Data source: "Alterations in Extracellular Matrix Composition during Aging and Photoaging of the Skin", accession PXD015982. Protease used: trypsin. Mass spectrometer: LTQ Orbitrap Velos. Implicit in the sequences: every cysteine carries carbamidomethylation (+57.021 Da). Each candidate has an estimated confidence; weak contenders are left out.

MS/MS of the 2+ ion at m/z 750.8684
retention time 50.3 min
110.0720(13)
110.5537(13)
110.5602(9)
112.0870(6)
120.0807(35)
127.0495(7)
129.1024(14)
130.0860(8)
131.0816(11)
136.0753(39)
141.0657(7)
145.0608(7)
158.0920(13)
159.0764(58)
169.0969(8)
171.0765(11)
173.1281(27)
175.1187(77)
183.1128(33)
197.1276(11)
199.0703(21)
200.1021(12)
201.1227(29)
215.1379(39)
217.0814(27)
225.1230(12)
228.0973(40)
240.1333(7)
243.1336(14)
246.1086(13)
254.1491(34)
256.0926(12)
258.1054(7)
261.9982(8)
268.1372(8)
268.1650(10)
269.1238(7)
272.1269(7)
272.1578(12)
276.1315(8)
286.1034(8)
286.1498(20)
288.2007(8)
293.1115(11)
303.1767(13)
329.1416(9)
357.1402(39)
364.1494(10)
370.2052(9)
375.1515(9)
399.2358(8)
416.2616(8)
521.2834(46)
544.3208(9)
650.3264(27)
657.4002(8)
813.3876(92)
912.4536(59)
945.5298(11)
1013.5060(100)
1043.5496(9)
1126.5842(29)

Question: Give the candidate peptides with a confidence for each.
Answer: TGSELTVYEAFQR
Certainty: confident, 99%
Competing matches: -

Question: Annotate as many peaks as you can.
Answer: imm R-NH3 112.0870, imm F 120.0807, internal GS-H2O 127.0495, a2 131.0816, imm Y 136.0753, b2-H2O 141.0657, internal GS 145.0608, y1-NH3 158.0920, b2 159.0764, internal TV-CO 173.1281, y1 175.1187, internal TV-H2O 183.1128, internal LT-H2O 197.1276, internal SE-H2O 199.0703, internal TV 201.1227, internal LT 215.1379, internal SE 217.0814, internal EL-H2O 225.1230, b3-H2O 228.0973, internal EL 243.1336, b3 246.1086, y2-NH3 286.1498, internal YE 293.1115, y2 303.1767, b4-H2O 357.1402, internal YEA 364.1494, b4 375.1515, y4 521.2834, y5 650.3264, y6 813.3876, y7 912.4536, y8 1013.5060, y9 1126.5842

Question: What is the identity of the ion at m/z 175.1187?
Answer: That peak, m/z 175.1187, is y1: the last residue (R), charge 1+.

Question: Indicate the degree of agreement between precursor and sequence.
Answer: The calculated m/z is 750.8701, so the error is -2.2 ppm.

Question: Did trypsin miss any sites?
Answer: None were missed.